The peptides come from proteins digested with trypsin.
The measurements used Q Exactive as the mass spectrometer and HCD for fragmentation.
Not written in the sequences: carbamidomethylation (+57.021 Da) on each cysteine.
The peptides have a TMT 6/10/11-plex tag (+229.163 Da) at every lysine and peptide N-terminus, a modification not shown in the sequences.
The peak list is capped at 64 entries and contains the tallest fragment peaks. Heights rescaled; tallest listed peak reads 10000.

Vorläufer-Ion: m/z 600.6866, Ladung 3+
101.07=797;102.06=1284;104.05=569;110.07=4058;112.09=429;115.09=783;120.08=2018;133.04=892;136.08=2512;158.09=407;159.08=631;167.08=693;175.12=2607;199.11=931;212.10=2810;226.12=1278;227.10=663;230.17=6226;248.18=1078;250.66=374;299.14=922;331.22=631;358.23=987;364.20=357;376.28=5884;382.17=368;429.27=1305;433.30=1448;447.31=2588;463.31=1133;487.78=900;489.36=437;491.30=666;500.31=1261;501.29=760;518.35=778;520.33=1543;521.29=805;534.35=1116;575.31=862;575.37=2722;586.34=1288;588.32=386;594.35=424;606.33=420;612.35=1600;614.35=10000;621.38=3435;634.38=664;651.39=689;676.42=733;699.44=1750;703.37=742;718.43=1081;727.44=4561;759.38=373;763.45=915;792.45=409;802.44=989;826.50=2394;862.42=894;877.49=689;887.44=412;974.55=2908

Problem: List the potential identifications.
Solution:
1) AGAANIVPNSTGAAK 99%

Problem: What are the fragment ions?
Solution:
* 614.35 = b(5)
* 230.17 = whole tag
* 376.28 = y(1)
* 727.44 = b(6)
* 974.55 = y(8)
* 212.10 = PN internal
* 575.37 = y(4)
* 447.31 = y(2)
* 826.50 = b(7)
* 699.44 = a(6)
* 429.27 = b(3)
* 500.31 = b(4)
* 358.23 = b(2)
* 299.14 = PNS internal
* 763.45 = y(6)
* 487.78 = y(8)^2+
* 518.35 = y(3)
* 676.42 = y(5)
* 877.49 = y(7)
* 159.08 = TG internal